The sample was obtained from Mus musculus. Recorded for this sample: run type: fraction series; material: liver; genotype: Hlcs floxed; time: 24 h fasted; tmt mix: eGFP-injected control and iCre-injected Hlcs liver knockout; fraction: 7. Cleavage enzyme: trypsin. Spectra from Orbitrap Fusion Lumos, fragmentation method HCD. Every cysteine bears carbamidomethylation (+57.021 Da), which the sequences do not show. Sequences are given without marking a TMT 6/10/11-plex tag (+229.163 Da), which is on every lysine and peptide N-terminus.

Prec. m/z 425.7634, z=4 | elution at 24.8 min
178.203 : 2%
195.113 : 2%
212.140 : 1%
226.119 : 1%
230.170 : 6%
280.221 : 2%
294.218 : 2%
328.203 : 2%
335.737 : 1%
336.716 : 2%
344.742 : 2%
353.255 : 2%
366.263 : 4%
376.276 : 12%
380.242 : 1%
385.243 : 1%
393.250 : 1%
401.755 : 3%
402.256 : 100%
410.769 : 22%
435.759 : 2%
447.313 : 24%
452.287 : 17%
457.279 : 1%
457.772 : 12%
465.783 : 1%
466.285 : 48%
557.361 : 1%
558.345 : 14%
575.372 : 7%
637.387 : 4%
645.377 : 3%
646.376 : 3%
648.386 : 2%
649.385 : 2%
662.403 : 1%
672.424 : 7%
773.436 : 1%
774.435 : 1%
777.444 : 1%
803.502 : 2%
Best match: KTDQPPQAK
Match confidence: 0.99
Lower-ranked matches: -
Modified residues: only the fixed ones
Molecular formula: C67[13C]12H133N16[15N]3O21
Error: +0.5 ppm
Share of listed intensity explained: 77%
Source protein: Heat shock 70 kDa protein 4 (Hspa4, Q61316)
Protein positions: 562-570
Taxon: Mus musculus
Neutral mass: 1699.024 Da
Fragment annotation: 195.113 is int. PP | 226.119 is int. QP | 230.170 is cleaved tag | 294.218 is b1 2+ | 328.203 is y4-NH3 2+ | 335.737 is b2-H2O 2+ | 336.716 is y4 2+ | 344.742 is b2 2+ | 376.276 is y1 | 385.243 is y5 2+ | 393.250 is b3-H2O 2+ | 402.256 is b3 2+ | 447.313 is y2 | 457.279 is b4-H2O 2+ | 457.772 is b4-NH3 2+ | 466.285 is b4 2+ | 557.361 is y3-H2O | 558.345 is y3-NH3 | 575.372 is y3 | 672.424 is y4 | 803.502 is b3